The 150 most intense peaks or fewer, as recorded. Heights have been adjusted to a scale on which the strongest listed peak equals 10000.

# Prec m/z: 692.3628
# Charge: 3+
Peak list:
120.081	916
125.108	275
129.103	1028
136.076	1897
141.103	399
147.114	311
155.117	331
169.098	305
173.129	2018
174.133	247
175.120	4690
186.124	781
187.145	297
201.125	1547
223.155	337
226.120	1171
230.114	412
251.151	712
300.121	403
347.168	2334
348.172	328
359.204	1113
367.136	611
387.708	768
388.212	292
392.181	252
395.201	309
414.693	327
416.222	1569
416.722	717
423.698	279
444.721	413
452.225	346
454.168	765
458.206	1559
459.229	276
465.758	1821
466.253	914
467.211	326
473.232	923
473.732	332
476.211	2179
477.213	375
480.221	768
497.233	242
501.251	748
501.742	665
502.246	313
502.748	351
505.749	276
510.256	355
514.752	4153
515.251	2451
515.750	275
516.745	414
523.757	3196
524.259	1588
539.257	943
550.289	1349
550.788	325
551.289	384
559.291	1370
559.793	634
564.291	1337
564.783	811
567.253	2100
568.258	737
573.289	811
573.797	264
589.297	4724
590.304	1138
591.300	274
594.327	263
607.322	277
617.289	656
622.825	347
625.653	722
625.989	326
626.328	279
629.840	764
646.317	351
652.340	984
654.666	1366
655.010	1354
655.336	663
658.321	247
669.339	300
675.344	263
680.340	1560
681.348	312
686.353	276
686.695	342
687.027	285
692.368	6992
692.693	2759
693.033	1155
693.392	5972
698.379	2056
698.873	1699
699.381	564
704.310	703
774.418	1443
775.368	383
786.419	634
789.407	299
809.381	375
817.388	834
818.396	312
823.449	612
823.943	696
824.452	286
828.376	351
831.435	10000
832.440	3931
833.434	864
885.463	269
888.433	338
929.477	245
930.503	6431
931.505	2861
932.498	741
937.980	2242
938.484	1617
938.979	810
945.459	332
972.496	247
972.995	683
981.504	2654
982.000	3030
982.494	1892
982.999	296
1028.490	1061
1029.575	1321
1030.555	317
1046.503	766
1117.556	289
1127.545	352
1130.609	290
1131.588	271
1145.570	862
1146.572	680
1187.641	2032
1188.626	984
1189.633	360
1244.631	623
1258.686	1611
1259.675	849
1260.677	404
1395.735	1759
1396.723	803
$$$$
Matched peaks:
175.120	y1
347.168	y3
476.211	y4
589.297	y5
774.418	y6
387.708	y6²⁺
831.435	y7
416.222	y7²⁺
930.503	y8
465.758	y8²⁺
1029.575	y9
1130.609	y10
1187.641	y11
594.327	y11²⁺
1258.686	y12
629.840	y12²⁺
1395.735	y13
698.379	y13²⁺
823.449	y15²⁺
937.980	y18²⁺
625.653	y18³⁺
981.504	y19²⁺
654.666	y19³⁺
201.125	b2
567.253	b6
680.340	b7
817.388	b8
888.433	b9
444.721	b9²⁺
945.459	b10
473.232	b10²⁺
1046.503	b11
523.757	b11²⁺
1145.570	b12
573.289	b12²⁺
1244.631	b13
622.825	b13²⁺
458.206	y4-H2O
929.477	y18-NH3²⁺
972.496	y19-H2O²⁺
972.995	y19-NH3²⁺
1028.490	b11-H2O
514.752	b11-H2O²⁺
1127.545	b12-H2O
564.291	b12-H2O²⁺
173.129	a2
539.257	a6
652.340	a7
789.407	a8
686.353	p-H2O³⁺
223.155	internal-HI-CO
230.114	internal-AGT
251.151	internal-HI
367.136	internal-GGDH
388.212	internal-HIH
174.133	a2+i
348.172	y3+i
416.722	y7²⁺+i
473.732	b10²⁺+i
477.213	y4+i
515.251	b11-H2O²⁺+i
515.750	b11-H2O²⁺+2i
524.259	b11²⁺+i
568.258	b6+i
590.304	y5+i
625.989	y18³⁺+i
626.328	y18³⁺+2i
681.348	b7+i
818.396	b8+i
832.440	y7+i
931.505	y8+i
938.484	y18²⁺+i
938.979	y18²⁺+2i
982.000	y19²⁺+i
982.494	y19²⁺+2i
982.999	y19²⁺+3i
1146.572	b12+i
ID: LSGGDHIHAGTVVGK[+57.0215]LEGDR
ID confidence: 75%
Could also be: none in contention
Neutral mass: 2074.067 Da

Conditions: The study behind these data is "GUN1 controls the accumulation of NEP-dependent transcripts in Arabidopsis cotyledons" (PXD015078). Sample: Arabidopsis thaliana. Conditions of this sample: strain: Col-0; genotype: wild type; material: seedlings (cotyledons); treatment: none (no lincomycin); time: 6 days after sowing; extract: soluble protein fraction. Proteolytic enzyme: trypsin. Acquisition instrument: Q Exactive.